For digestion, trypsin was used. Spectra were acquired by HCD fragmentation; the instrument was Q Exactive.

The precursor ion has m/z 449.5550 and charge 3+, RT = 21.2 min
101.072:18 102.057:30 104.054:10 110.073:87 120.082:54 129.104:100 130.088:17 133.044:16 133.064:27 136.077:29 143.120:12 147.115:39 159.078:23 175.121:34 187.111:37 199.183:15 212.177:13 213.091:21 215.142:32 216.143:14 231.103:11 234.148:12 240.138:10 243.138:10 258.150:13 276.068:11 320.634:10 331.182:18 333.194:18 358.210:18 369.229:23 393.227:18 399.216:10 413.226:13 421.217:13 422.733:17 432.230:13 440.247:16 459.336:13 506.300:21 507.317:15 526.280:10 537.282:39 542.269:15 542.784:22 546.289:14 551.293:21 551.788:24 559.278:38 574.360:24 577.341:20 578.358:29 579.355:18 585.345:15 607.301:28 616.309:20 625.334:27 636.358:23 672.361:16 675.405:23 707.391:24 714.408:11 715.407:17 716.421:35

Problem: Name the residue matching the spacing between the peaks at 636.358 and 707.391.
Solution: Difference 71.033, in line with alanine (A) (residue mass 71.037).

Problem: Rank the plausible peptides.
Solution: DC(cam)LNHAVGFASR (prob. 0.99)

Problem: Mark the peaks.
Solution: 110.073 = immonium H, 120.082 = immonium F, 133.044 = immonium C(cam), 175.121 = y1, 276.068 = b2, 320.634 = b5++, 333.194 = y3, 422.733 = y8++, 537.282 = y5, 607.301 = y11-H2O++, 616.309 = y11++, 636.358 = y6, 707.391 = y7

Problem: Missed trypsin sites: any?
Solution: No, none.

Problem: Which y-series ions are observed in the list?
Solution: y1, y3, y5, y6, y7, y8 and y11.